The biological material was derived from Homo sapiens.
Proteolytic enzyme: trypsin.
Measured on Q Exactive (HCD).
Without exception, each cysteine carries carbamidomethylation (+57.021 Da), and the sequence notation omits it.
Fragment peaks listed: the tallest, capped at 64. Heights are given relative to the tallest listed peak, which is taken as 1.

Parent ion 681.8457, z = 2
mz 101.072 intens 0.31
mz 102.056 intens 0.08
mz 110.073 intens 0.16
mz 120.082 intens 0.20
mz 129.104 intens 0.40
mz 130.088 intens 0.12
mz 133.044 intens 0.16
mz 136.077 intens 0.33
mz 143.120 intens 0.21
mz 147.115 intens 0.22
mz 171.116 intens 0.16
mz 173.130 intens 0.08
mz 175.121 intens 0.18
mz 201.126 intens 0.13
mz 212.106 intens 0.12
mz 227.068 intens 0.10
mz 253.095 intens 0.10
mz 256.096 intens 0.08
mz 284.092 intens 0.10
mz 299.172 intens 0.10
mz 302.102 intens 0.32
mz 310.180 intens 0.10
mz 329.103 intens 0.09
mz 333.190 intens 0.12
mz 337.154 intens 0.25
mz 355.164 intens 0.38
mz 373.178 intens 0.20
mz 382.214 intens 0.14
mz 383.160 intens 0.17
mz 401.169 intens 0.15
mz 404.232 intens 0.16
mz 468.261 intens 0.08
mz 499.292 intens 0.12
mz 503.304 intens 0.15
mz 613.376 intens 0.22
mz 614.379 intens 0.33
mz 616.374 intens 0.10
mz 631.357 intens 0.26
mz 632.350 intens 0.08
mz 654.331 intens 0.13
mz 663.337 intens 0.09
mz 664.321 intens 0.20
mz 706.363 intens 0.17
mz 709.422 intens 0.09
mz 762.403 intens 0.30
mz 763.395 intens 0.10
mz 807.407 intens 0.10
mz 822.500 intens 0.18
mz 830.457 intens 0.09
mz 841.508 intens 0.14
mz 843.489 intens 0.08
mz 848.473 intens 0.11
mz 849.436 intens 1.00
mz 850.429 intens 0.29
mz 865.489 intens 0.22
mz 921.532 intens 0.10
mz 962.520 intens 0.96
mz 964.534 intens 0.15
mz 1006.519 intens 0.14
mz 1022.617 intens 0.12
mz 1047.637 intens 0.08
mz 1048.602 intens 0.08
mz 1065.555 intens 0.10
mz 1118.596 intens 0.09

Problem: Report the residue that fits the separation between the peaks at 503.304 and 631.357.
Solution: The spacing comes out at 128.053. That corresponds to glutamine (Q), residue mass 128.059.

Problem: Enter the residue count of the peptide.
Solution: It contains 13 residues.

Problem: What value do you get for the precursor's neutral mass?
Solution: That works out to 1361.677 Da: (m/z − 1.00728) × 2.

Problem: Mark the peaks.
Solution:
175.12  y1
333.19  y3
404.23  y4
503.30  y5
631.36  y6
762.40  y7
849.44  y8
962.52  y9
1118.60  y11
302.10  b3
401.17  b4
227.07  b2-H2O
284.09  b3-H2O
383.16  b4-H2O
102.06  a1
373.18  a4
101.07  immonium Q

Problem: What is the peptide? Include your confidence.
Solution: EDGVLSMQVASAR
Match probability: 0.99